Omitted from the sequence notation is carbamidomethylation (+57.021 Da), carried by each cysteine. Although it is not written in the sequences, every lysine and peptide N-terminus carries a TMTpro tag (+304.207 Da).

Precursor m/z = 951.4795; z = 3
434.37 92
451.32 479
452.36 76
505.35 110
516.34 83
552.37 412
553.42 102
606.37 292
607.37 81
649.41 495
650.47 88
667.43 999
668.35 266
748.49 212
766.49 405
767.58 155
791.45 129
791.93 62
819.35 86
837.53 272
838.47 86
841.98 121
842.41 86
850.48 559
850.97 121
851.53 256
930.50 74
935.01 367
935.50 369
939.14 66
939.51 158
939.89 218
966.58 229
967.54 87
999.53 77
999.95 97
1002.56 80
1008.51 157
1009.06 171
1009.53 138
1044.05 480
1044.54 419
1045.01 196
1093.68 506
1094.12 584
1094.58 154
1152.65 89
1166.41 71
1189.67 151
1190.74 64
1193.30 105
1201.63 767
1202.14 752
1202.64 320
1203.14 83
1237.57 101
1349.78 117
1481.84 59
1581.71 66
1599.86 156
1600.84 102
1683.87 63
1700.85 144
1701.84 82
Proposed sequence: EATPFPELCSYTWEAVDTK (prob. 99%)
Mass error: -2.4 ppm
Bonds covered: 14 of 18
Protein match: Cation-independent mannose-6-phosphate receptor (IGF2R, F6RDI1)
Position in protein: 41-59
Neutral mass: 2851.417 Da
Specificity: one end was not made by the enzyme
Stretches of unproven order: P4-F5, P6-L8, S10-Y11
Peak labels:
  434.37 b_1+
  451.32 y_1+
  452.36 y_1+ isotope
  505.35 b_2+
  552.37 y_2+
  553.42 y_2+ isotope
  606.37 b_3+
  607.37 b_3+ isotope
  649.41 y_3-H2O+
  650.47 y_3-H2O+ isotope
  667.43 y_3+
  668.35 y_3+ isotope
  748.49 y_4-H2O+
  766.49 y_4+
  767.58 y_4+ isotope
  791.45 b_11-H2O++
  837.53 y_5+
  838.47 y_5+ isotope
  841.98 b_12-H2O++
  850.48 b_5+
  850.97 b_12++
  930.50 b_6-NH3+
  935.01 b_13-H2O++
  966.58 y_6+
  967.54 y_6+ isotope
  999.53 b_14-H2O++
  1008.51 b_14++
  1044.05 b_15++
  1093.68 b_16++
  1152.65 y_7+
  1189.67 b_8+
  1190.74 b_8+ isotope
  1201.63 b_18++
  1349.78 b_9+
  1581.71 b_11-H2O+
  1599.86 b_11+
  1600.84 b_11+ isotope
  1700.85 b_12+
  1701.84 b_12+ isotope

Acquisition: organism=Macaca mulatta. Sample details: run type: fraction series; material: seminal fluid; mixed conditions: pre-THC, moderate THC, heavy THC and post-discontinuation samples plus pooled reference. Proteins were proteolysed with trypsin. The instrument was Orbitrap Fusion. Low-resolution MS/MS; allow 0.5 m/z on fragment masses.